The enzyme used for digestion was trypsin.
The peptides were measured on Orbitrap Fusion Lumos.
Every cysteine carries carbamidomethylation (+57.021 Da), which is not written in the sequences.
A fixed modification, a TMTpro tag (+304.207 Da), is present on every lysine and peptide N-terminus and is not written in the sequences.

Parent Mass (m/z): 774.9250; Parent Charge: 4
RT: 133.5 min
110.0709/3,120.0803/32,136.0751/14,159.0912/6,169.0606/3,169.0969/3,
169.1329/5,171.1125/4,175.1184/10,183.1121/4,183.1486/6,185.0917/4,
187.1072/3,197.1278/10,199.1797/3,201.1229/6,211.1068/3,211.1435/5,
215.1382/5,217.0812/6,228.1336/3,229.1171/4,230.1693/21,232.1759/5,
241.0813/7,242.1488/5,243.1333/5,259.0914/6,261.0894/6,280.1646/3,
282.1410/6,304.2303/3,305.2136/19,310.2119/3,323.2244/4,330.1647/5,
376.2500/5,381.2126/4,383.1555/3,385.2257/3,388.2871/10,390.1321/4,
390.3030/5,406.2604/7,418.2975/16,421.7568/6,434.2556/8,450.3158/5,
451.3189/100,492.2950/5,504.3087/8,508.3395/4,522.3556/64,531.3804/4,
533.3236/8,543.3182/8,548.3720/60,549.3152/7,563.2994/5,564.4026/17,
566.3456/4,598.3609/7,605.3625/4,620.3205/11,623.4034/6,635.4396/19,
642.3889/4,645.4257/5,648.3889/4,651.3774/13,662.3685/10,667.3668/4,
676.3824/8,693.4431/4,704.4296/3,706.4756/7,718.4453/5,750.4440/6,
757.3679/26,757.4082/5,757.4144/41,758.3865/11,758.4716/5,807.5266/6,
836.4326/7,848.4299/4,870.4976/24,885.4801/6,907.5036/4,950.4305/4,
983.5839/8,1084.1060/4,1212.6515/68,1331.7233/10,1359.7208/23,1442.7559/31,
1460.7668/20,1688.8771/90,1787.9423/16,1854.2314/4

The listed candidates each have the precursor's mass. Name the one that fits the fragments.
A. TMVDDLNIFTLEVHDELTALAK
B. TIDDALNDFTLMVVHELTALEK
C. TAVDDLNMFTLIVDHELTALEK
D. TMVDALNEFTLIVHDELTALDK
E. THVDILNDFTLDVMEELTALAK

Result: E, THVDILNDFTLDVMEELTALAK.

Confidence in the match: confident, 99%
Ion assignments: imm H (110.07); imm F (120.08); internal TL-H2O (197.13); internal DI-CO (201.12); internal TL (215.14); internal LN (228.13); internal DI (229.12); internal EE-H2O (241.08); internal EL (243.13); internal EE (259.09); internal ME (261.09); cleaved tag (305.21); internal TLD (330.16); internal MEE (390.13); b1 (406.26); y1 (451.32); b6²⁺ (492.30); y2 (522.36); b2 (543.32); b7²⁺ (549.32); y3 (635.44); b3 (642.39); y4 (706.48); b4 (757.41); y5 (807.53); b12-NH3²⁺ (836.43); b5 (870.50); b6 (983.58); b8 (1212.65); a9 (1331.72); b9 (1359.72); b10-H2O (1442.76); b10 (1460.77); b12 (1688.88); b13 (1787.94)